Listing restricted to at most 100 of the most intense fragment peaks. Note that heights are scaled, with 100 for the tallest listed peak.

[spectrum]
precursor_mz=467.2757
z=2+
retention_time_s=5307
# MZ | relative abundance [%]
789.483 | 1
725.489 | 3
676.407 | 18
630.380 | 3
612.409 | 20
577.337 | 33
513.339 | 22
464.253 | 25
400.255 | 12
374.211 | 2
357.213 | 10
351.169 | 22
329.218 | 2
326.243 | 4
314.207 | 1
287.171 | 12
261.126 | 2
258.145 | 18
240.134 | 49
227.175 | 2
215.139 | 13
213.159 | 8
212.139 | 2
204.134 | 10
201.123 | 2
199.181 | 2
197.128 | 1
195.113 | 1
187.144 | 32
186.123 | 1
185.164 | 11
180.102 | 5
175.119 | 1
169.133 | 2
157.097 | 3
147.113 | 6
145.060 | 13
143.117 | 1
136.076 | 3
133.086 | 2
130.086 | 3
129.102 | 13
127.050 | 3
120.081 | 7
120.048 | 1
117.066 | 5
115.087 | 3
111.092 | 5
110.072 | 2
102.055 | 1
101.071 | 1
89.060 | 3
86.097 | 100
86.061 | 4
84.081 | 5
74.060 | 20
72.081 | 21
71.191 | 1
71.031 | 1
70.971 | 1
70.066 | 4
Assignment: [Carbamyl]-TLVLLM[Oxidation]GK, probability 0.90
Modified residues: carbamylation on the N-terminus and oxidation on M6; Chemical formula: C41H76N10O12S; Precursor error: +0.4 ppm; Intensity explained: 81%; Backbone bonds with an ion: 7 of 7; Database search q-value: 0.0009; Taxon: Homo sapiens; Precursor neutral mass: 932.537 Da
Fragment assignments:
| m/z | ion |
|---|---|
| 72.081 | imm(V) |
| 74.060 | imm(T) |
| 84.081 | imm(K-NH3) |
| 86.097 | imm(L/I) |
| 117.066 | a1 |
| 129.102 | y1-H2O |
| 130.086 | y1-NH3 |
| 145.060 | b1 |
| 147.113 | y1 |
| 185.164 | LV-CO internal |
| 186.123 | y2-H2O |
| 199.181 | LL-CO internal |
| 204.134 | y2 |
| 213.159 | LV internal |
| 227.175 | LL internal |
| 240.134 | b2-H2O |
| 258.145 | b2 |
| 261.126 | LM[Oxidation] internal |
| 287.171 | y3-CH4SO |
| 326.243 | LVL internal |
| 329.218 | a3 |
| 351.169 | y3 |
| 357.213 | b3 |
| 374.211 | LLM[Oxidation] internal |
| 400.255 | y4-CH4SO |
| 464.253 | y4 |
| 513.339 | y5-CH4SO |
| 577.337 | y5 |
| 612.409 | y6-CH4SO |
| 676.407 | y6 |
| 725.489 | y7-CH4SO |
| 789.483 | y7 |

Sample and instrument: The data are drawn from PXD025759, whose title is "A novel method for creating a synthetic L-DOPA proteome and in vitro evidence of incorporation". The sample material stems from Homo sapiens. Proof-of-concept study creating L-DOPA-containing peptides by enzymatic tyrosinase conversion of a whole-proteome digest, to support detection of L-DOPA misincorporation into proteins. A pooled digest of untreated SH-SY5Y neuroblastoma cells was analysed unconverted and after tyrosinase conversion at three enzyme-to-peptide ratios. Experimental condition: strain: SH-SY5Y; material: cell lysate tryptic digest (pooled, untreated cells); treatment: tyrosinase conversion; dose: tyrosinase:peptide 10:1. Enzyme: trypsin. MS used: Q Exactive.